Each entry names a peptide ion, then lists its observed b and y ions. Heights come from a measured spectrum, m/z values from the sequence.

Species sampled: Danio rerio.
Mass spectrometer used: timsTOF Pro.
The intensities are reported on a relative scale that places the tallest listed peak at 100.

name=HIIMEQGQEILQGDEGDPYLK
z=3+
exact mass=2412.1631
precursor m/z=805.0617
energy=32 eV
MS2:
mass=520.313, height=100 y4
mass=738.865, height=84 y13 2+
mass=533.753, height=72 b9 2+
mass=590.295, height=70 b10 2+
mass=617.801, height=56 y11 2+
mass=469.232, height=52 b8 2+
mass=561.259, height=50 y10 2+
mass=821.404, height=50 y7
mass=646.837, height=43 b11 2+
mass=1179.583, height=40 b10
mass=411.206, height=34 y7 2+
mass=752.376, height=32 b6
mass=809.397, height=29 b7
mass=937.456, height=29 b8
mass=739.377, height=28 b13 2+
mass=947.436, height=26 b17 2+
mass=495.275, height=24 b4
mass=1234.595, height=23 y11
mass=1121.511, height=22 y10
mass=624.317, height=21 b5
mass=635.340, height=20 y5
mass=692.361, height=20 y6
mass=993.452, height=20 y9
mass=1066.499, height=19 b9
mass=710.866, height=13 b12 2+
mass=936.431, height=12 y8
mass=364.234, height=11 b3
END

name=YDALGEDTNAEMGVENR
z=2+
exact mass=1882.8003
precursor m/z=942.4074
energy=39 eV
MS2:
mass=574.294, height=100 y5
mass=279.098, height=75 b2
mass=350.135, height=63 b3
mass=764.310, height=51 b7
mass=905.415, height=47 y8
mass=1421.596, height=45 y13
mass=865.357, height=43 b8
mass=418.204, height=40 y3
mass=1179.480, height=40 b11
mass=517.273, height=32 y4
mass=520.240, height=32 b5
mass=289.162, height=30 y2
mass=649.283, height=27 b6
mass=463.219, height=25 b4
mass=1120.505, height=23 y10
mass=1019.457, height=22 y9
mass=834.377, height=21 y7
mass=979.400, height=21 b9
mass=705.335, height=13 y6
mass=1235.532, height=11 y11
mass=1367.542, height=11 b13
END

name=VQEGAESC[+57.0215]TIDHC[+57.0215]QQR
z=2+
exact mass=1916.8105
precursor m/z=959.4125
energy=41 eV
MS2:
mass=485.235, height=100 b5
mass=303.178, height=98 y2
mass=843.353, height=84 y6
mass=431.236, height=72 y3
mass=956.437, height=44 y7
mass=1057.484, height=44 y8
mass=728.326, height=38 y5
mass=614.278, height=36 b6
mass=1504.627, height=36 y12
mass=357.177, height=22 b3
mass=591.267, height=22 y4
mass=1217.515, height=22 y9
mass=1304.547, height=22 y10
mass=414.198, height=18 b4
mass=701.310, height=18 b7
END

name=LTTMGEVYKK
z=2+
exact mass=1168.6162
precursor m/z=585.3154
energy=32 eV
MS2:
mass=955.492, height=100 y8
mass=723.404, height=79 y6
mass=854.444, height=79 y7
mass=537.340, height=68 y4
mass=1056.539, height=64 y9
mass=438.271, height=19 y3
END

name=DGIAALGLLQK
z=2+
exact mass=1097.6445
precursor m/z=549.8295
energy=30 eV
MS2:
mass=286.140, height=100 b3
mass=558.361, height=71 y5
mass=388.255, height=61 y3
mass=357.177, height=57 b4
mass=541.298, height=52 b6
mass=671.445, height=52 y6
mass=711.404, height=49 b8
mass=275.171, height=44 y2
mass=428.214, height=35 b5
mass=501.340, height=34 y4
mass=598.320, height=28 b7
mass=813.519, height=25 y8
mass=742.482, height=20 y7
END